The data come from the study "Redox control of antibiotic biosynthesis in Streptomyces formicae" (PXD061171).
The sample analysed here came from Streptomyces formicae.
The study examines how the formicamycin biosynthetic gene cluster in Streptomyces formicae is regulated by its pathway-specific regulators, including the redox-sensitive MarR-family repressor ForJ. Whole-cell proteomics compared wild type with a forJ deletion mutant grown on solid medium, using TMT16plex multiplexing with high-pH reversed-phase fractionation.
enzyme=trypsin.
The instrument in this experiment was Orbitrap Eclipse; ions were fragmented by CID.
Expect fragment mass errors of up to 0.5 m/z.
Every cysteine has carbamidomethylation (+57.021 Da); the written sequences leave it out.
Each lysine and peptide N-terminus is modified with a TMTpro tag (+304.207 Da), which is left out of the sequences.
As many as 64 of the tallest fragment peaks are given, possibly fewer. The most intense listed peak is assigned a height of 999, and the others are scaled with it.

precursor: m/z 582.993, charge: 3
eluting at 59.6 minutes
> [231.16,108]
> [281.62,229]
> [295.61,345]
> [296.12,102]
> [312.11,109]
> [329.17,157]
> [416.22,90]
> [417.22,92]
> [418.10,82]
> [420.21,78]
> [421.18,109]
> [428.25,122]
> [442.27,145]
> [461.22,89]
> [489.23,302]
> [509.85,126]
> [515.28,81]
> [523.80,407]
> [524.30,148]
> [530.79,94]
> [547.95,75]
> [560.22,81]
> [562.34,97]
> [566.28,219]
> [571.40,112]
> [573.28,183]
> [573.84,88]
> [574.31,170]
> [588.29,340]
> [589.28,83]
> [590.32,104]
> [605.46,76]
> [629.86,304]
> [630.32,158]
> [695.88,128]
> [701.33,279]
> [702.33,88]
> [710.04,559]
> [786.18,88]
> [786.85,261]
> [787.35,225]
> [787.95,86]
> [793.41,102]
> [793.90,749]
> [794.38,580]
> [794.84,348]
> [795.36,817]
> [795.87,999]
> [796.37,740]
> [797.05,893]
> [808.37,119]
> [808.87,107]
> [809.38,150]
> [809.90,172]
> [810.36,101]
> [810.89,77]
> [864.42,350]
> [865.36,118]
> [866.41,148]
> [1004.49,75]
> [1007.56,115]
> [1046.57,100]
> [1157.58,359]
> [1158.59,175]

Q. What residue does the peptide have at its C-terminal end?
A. The residue is arginine (R).

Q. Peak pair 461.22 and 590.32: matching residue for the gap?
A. The match is glutamate (E): gap 129.10, residue mass 129.04.

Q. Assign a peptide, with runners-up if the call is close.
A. REPPVYIVCPGR
Certainty: confident

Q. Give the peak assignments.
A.
329.17 → y_3
489.23 → y_4
588.29 → y_5
701.33 → y_6
864.42 → y_7
530.79 → y_9^2+
1157.58 → y_10
461.22 → b_1
231.16 → b_1^2+
590.32 → b_2
295.61 → b_2^2+
442.27 → b_5^2+
1046.57 → b_6
523.80 → b_6^2+
629.86 → b_8^2+
710.04 → b_9^2+
786.85 → b_11^2+
312.11 → y_3-NH3
573.28 → b_2-NH3
562.34 → a_2
589.28 → y_5 isotope
702.33 → y_6 isotope
865.36 → y_7 isotope
1158.59 → y_10 isotope

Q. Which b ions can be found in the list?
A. b1, b2, b5, b6, b8, b9 and b11.

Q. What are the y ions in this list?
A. y3, y4, y5, y6, y7, y9 and y10.